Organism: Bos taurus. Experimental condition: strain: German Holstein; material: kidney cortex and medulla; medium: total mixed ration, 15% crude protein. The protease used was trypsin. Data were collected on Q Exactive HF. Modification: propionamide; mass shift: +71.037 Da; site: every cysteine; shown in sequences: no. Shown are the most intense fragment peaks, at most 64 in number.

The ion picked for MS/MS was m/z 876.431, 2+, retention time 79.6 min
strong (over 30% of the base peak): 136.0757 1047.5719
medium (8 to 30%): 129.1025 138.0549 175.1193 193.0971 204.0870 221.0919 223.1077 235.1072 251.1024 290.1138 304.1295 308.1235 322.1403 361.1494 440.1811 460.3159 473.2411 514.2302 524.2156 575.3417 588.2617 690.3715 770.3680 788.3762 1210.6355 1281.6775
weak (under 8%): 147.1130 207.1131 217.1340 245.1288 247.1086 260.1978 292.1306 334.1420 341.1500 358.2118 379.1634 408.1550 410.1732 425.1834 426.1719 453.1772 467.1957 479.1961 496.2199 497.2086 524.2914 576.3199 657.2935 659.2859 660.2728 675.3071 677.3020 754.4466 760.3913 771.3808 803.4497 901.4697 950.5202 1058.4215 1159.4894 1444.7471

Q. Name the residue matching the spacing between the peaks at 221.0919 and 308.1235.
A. Here the gap is 87.0316, a match for serine (S) with its residue mass of 87.0320.

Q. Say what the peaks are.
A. y9 at 1047.5719; imm Y at 136.0757; y10 at 1210.6355; a2 at 193.0971; b2 at 221.0919; b5-H2O at 524.2156; internal YS at 251.1024; b3 at 308.1235; b3-H2O at 290.1138; y11 at 1281.6775; internal PFLD at 473.2411; internal SYA at 322.1403; y4 at 460.3159; y5 at 575.3417; internal YS-CO at 223.1077; internal YA at 235.1072; y6 at 690.3715; y1-H2O at 129.1025; internal SYA-H2O at 304.1295; y7 at 803.4497; y8 at 950.5202; b4-H2O at 453.1772; y1 at 147.1130; internal PF at 245.1288; y2 at 260.1978; internal YA-CO at 207.1131; internal PF-CO at 217.1340; internal PFL at 358.2118; y9++ at 524.2914; y12 at 1444.7471

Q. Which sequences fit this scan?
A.
#1 GYSYAYPFLDDSIIK (prob. 0.99)

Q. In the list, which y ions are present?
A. y1, y2, y4, y5, y6, y7, y8, y9, y10, y11 and y12.